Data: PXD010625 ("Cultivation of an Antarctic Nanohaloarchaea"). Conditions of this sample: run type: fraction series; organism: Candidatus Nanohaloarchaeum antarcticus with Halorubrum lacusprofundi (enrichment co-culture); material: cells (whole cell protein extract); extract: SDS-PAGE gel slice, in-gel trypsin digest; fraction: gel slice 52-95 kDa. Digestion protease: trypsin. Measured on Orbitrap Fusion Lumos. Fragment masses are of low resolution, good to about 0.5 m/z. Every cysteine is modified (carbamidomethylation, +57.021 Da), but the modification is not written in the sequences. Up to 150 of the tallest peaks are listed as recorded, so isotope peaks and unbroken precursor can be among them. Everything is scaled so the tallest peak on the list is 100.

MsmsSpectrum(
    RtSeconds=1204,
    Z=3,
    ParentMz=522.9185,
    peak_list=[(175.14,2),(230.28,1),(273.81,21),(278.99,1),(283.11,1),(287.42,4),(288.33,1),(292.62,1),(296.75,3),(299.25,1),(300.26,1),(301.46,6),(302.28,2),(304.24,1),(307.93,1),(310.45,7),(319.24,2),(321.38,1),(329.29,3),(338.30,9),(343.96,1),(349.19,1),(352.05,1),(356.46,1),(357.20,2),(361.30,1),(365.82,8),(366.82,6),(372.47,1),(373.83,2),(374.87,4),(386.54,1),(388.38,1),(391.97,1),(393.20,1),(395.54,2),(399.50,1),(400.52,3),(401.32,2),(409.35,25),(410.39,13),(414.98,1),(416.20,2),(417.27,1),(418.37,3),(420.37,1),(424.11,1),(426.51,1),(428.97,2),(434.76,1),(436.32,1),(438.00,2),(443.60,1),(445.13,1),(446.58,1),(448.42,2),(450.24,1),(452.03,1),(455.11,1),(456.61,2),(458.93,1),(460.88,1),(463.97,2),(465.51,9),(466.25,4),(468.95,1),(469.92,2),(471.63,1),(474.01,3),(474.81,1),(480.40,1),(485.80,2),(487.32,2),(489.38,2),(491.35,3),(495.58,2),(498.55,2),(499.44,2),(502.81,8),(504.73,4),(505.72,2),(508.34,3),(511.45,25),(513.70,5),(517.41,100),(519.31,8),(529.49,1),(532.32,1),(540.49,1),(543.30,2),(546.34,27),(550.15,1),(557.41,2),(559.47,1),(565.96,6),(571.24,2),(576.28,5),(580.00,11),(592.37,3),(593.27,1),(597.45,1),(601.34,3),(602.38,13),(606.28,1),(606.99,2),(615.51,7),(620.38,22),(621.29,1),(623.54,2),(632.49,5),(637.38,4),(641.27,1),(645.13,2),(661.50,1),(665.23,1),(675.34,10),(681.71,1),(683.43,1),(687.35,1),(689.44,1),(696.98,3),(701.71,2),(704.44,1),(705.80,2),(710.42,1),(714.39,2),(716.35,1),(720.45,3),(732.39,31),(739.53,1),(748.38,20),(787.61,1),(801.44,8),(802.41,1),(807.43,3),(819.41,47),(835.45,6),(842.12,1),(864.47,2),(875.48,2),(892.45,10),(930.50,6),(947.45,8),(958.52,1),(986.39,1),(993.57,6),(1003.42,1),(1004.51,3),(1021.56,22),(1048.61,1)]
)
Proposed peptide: FRGSATQSGEHAYR (98%)
Calculated mass: 1565.7335 Da; Precursor mass error: +0.1 ppm; Matched intensity: 52%; Precursor neutral mass: 1565.734 Da
Peak assignments: y7 (819.41), y6 (732.39), y4 (546.34), y3 (409.35), b10++ (511.45), b10 (1021.56), b6 (620.38), y4++ or y7+++ (273.81), b7 (748.38), b6-H2O (602.38), b11++ (580.00), y5 (675.34), b9 (892.45), y2 (338.30), b7-H2O++ (365.82), y7-H2O (801.44), y8 (947.45), b5 (519.31), b12++ (615.51), b8 (835.45), y12++ (632.49), b7++ (374.87), b8++ (418.37), b13++ (696.98), a5 (491.35), b10-NH3 (1004.51), a6 (592.37), y1 (175.14), y6-H2O (714.39), y7-H2O 13C (802.41), b6 13C (621.29)